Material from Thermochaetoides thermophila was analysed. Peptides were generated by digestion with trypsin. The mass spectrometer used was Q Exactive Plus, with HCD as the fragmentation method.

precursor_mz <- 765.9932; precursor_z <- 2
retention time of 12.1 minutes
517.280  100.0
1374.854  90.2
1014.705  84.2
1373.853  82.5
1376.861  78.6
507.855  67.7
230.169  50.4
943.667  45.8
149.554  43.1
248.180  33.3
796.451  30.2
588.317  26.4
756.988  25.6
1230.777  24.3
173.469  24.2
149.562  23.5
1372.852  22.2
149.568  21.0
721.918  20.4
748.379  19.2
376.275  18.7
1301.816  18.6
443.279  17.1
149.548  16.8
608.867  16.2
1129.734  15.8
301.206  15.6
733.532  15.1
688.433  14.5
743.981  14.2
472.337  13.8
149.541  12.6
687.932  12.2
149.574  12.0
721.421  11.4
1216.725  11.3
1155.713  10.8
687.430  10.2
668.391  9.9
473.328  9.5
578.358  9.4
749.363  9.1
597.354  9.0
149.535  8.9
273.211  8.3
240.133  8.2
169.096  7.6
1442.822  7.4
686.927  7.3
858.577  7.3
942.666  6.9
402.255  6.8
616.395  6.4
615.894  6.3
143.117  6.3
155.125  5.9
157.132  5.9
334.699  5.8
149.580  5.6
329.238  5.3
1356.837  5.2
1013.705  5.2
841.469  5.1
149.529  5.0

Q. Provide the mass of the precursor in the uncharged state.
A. Neutral mass = 2 × (m/z − 1.00728) = 1529.972 Da.

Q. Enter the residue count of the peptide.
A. Number of residues: 8.

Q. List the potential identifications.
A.
1. (tmt)-ATDAPIK(tmt)K(tmt) | 0.99

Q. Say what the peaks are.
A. {"tag ion": 230.169, "a1": 273.211, "b1": 301.206, "y1": 376.275, "b2": 402.255, "y4++": 472.337, "y5++": 507.855, "b3": 517.280, "b7++": 578.358, "b4": 588.317, "y7++": 615.894, "y7++ 13C": 616.395, "y2": 733.532, "precursor-H2O++": 756.988, "y4": 943.667, "y5": 1014.705, "y6": 1129.734, "b7": 1155.713, "y7": 1230.777}

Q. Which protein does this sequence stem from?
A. Isocitrate dehydrogenase [NADP] (CTHT_0046180, G0S9K2, Chaetomium thermophilum), residues 65 to 72.

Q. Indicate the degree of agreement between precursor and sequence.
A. The error is -2.0 ppm, given a calculated m/z of 765.9948.

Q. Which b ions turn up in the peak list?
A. b1, b2, b3, b4 and b7.

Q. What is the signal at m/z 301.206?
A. m/z 301.206 is due to b1, that is, the first residue (A), charge 1+.